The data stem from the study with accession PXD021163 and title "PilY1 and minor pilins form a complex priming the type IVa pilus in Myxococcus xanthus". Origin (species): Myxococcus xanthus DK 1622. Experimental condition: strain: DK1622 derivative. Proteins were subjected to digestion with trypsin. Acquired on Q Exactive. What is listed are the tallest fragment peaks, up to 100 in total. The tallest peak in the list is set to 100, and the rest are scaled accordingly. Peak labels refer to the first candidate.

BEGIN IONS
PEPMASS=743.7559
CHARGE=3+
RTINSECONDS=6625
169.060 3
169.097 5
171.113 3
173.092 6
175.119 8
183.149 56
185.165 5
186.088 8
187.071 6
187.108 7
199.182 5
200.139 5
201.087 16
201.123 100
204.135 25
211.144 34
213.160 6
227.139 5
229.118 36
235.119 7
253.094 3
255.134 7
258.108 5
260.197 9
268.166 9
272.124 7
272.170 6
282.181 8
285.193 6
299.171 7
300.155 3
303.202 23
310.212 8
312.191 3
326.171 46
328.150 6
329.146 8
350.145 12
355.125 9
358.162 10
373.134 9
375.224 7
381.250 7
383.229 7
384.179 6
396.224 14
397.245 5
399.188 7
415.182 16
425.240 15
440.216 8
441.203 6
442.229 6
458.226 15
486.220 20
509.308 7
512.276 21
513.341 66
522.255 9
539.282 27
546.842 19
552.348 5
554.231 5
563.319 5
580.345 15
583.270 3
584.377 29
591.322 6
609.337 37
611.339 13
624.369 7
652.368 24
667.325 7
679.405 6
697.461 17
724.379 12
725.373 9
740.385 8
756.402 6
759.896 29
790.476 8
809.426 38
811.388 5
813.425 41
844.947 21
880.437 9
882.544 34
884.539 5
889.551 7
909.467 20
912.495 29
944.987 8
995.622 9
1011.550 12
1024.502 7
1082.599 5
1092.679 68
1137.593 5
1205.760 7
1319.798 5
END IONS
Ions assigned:
- 201.123: a2
- 1092.679: y11
- 513.341: y5
- 326.171: int. PID
- 229.118: b2
- 882.544: y9
- 584.377: y6
- 539.282: int. PIDVN
- 204.135: y2
- 652.368: int. PIDVNL
- 303.202: y3
- 486.220: b5
- 546.842: y11 2+
- 697.461: y7
- 415.182: b4
- 458.226: a5
- 425.240: int. PIDV
- 580.345: int. PIGQLA
- 396.224: int. PIGQ
- 358.162: b3
- 995.622: y10
- 268.166: int. PIG
- 282.181: int. API
- 329.146: int. DVN
- 310.212: int. PIV
- 1024.502: b10
- 509.308: int. PIGQL
- 187.108: y2-NH3
- 1205.760: y12
- 299.171: int. IGQ
- 381.250: int. LPIG
- 442.229: int. IDVN
- 285.193: y3-H2O
- 811.388: b8
- 1319.798: y13
- 258.108: int. EGA
- 583.270: b6
- 300.155: int. IEG
Possible identities:
  DIEGAPIDVNLPIGQLAPIVGK [firm, 99%]
Modifications: none; Theoretical neutral mass: 2228.2416 Da; Precursor mass error: +1.9 ppm; Backbone bonds with an ion: 16 of 21; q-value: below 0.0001; Precursor neutral mass: 2228.246 Da